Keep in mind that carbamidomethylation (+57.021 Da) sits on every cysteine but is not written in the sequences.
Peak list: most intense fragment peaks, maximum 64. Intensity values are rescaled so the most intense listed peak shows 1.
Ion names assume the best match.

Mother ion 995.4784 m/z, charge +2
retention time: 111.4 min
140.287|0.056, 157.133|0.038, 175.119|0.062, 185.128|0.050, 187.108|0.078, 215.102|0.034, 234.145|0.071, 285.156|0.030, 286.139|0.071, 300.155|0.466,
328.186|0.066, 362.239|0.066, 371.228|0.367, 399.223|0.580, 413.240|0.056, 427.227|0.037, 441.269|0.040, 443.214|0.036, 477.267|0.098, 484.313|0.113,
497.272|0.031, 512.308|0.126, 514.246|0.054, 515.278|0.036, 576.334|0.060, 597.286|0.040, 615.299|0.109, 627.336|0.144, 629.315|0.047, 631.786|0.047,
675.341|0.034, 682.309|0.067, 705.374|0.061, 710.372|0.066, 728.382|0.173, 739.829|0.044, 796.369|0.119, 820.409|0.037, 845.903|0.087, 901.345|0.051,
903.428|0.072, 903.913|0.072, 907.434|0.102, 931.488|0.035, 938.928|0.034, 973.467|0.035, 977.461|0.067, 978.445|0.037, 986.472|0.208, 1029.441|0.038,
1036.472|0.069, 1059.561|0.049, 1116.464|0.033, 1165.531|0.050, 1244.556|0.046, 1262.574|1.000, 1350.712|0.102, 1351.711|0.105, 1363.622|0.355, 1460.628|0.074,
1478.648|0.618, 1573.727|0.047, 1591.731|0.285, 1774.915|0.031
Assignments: a2 (157.133); b2 (185.128); int. DV-CO (187.108); int. DV (215.102); y2 (234.145); int. ADV (286.139); b3 (300.155); int. DVI (328.186); y3 (362.239); a4 (371.228); b4 (399.223); int. DVID (443.214); y4 (477.267); a5 (484.313); b5 (512.308); y5 (576.334); b6 (627.336); y11(2+) (631.786); y12(2+) (682.309); y6 (705.374); b7-H2O (710.372); b7 (728.382); y13(2+) (739.829); y14(2+) (796.369); y7 (820.409); y15(2+) (845.903); y8 (907.434); y17(2+) (938.928); p-H2O(2+) (986.472); y9 (1036.472); y10 (1165.531); y11-H2O (1244.556); y11 (1262.574); y12 (1363.622); y13-H2O (1460.628); y13 (1478.648); y14-H2O (1573.727); y14 (1591.731)
Ranking:
- LADVIDTPEESDEVDKSK (0.99)
Molecular formula: C83H136N20O36 | Intensity explained: 82% | Backbone bonds with an ion: 16 of 17 | Order not fixed by the main ion series: S17-K18

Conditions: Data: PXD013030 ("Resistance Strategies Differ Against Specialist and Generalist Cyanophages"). Conditions of this sample: organism: Synechococcus; treatment: cyanophage infection. The enzyme used for digestion was trypsin. Spectra were recorded on Q Exactive using HCD fragmentation.